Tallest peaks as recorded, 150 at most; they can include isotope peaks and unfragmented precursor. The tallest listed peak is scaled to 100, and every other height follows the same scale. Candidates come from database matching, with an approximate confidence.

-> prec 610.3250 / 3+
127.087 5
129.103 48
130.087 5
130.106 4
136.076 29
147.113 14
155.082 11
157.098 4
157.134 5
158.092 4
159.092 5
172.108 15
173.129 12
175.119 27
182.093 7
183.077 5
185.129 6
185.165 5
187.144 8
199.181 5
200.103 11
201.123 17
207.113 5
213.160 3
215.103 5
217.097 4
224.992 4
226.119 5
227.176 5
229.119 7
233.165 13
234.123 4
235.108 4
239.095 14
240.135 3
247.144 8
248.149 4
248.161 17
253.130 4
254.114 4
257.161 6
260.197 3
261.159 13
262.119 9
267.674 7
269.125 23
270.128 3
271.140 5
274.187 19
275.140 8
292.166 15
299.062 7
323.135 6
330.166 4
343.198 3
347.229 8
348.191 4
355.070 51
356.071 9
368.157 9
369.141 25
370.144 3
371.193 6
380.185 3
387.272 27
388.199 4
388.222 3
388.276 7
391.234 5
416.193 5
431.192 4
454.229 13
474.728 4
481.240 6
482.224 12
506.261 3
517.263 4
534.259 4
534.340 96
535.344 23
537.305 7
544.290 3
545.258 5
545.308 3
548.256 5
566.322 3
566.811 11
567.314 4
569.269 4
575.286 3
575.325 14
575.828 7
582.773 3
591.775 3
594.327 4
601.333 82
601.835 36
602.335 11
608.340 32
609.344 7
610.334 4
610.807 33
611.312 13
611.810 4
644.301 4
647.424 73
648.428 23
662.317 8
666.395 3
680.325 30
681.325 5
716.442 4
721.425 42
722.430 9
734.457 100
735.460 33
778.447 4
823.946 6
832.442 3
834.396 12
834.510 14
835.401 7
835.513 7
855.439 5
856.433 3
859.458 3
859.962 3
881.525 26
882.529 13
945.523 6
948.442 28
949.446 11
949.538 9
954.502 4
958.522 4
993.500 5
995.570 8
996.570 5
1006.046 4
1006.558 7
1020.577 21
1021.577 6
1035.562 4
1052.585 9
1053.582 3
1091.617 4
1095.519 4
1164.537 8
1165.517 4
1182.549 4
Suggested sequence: YKVDSSPGNFSLFIVR
Posterior probability: 0.98
Mods: none
Molecular formula: C85H129N21O24
Mass error: +0.7 ppm
Share of listed intensity explained: 52%
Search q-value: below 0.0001
Protein match: LD40758p (Rassf, Q9VCQ7)
Protein positions: 695-710
Species: Drosophila melanogaster
Measured neutral mass: 1827.953 Da
Residues whose order the peaks leave open: Y1-K2
Annotated peaks: 127.09 -> internal-PG-CO, 136.08 -> immonium Y, 155.08 -> internal-PG, 158.09 -> y1-NH3, 173.13 -> internal-SL-CO, 175.12 -> y1, 185.17 -> internal-IV-CO, 201.12 -> internal-SL, 207.11 -> internal-FS-CO, 213.16 -> internal-IV, 215.10 -> internal-VD, 217.10 -> internal-FS-H2O, 233.17 -> internal-LF-CO, 234.12 -> internal-NF-CO, 235.11 -> internal-FS, 257.16 -> y2-NH3, 261.16 -> internal-LF, 262.12 -> internal-NF, 267.67 -> y4 2+, 269.13 -> internal-PGN, 270.13 -> internal-PGN isotope, 274.19 -> y2, 275.14 -> b2-NH3, 292.17 -> b2, 343.20 -> internal-KVD, 348.19 -> internal-FSL, 380.19 -> b7-H2O 2+, 387.27 -> y3, 388.28 -> y3 isotope, 391.23 -> b3, 416.19 -> internal-PGNF, 474.73 -> b9 2+, 506.26 -> b4, 534.34 -> y4, 535.34 -> y4 isotope, 548.26 -> b10 2+, 566.32 -> y10-H2O 2+, 566.81 -> y10-NH3 2+, 567.31 -> y10-NH3 2+ isotope, 575.29 -> b5-H2O, 575.33 -> y10 2+, 575.83 -> y10 2+ isotope, 582.77 -> b11-H2O 2+, 591.78 -> b11 2+, 647.42 -> y5, 648.43 -> y5 isotope, 662.32 -> b6-H2O, 680.33 -> b6, 681.33 -> b6 isotope, 716.44 -> y6-H2O, 734.46 -> y6, 735.46 -> y6 isotope, 834.40 -> b8, 835.40 -> b8 isotope, 881.53 -> y7, 882.53 -> y7 isotope, 948.44 -> b9, 949.45 -> b9 isotope, 995.57 -> y8, 996.57 -> y8 isotope, 1035.56 -> y9-NH3, 1052.59 -> y9, 1053.58 -> y9 isotope, 1095.52 -> b10, 1164.54 -> b11-H2O, 1165.52 -> b11-NH3, 1182.55 -> b11

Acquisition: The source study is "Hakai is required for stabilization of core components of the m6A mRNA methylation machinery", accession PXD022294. The specimen is from Drosophila melanogaster. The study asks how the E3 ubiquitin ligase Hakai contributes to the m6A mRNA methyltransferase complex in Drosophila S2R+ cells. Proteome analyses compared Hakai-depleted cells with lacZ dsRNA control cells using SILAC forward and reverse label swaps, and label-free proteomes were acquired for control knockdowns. Sample details: strain: S2R+; material: cells; genotype: control knockdown (lacZ dsRNA). Cleavage enzyme: trypsin. Note that the data were acquired on Q Exactive Plus with HCD fragmentation.